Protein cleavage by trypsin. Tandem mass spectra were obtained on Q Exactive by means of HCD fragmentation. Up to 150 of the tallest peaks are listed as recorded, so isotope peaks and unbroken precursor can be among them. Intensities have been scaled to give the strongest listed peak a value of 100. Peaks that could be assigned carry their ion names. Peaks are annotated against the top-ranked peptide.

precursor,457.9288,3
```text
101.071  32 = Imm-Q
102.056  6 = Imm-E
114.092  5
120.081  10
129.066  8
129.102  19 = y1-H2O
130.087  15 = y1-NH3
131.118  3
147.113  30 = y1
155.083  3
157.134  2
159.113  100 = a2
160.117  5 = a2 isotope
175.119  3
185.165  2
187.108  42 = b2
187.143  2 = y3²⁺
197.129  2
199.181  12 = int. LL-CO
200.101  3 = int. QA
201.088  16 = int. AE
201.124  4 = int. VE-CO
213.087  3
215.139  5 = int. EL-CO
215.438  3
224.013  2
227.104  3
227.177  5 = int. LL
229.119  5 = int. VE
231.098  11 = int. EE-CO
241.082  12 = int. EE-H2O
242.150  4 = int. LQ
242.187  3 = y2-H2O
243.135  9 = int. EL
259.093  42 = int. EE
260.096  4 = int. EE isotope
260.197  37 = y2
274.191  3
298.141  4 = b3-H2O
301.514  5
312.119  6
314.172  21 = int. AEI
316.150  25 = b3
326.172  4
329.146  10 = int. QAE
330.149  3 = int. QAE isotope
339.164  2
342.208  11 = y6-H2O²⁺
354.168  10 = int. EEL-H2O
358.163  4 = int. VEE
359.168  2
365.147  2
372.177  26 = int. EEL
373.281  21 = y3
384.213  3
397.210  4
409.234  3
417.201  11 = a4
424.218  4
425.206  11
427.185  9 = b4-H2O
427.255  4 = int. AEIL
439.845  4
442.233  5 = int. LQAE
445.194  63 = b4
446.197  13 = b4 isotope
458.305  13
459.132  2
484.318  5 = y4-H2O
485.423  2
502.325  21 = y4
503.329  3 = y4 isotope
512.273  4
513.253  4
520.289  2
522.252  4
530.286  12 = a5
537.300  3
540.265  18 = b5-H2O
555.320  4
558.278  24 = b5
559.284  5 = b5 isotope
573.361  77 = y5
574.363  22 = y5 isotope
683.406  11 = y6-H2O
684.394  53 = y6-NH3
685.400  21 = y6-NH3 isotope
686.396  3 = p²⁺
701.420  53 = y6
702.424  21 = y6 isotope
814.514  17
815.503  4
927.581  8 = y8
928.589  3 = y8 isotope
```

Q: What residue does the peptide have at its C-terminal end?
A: It is lysine (K).

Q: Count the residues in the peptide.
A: Residues: 12.

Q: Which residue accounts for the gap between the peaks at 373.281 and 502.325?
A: The gap equals 129.044 and corresponds to glutamate (E), which has a residue mass of 129.043.

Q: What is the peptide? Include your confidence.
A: SVEELLQAEILK [0.99]

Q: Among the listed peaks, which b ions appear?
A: b2, b3, b4 and b5.

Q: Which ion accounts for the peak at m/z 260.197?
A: The m/z 260.197 peak is y2, meaning the last 2 residues (LK), charge 1+.

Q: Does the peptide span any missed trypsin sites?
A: There are none.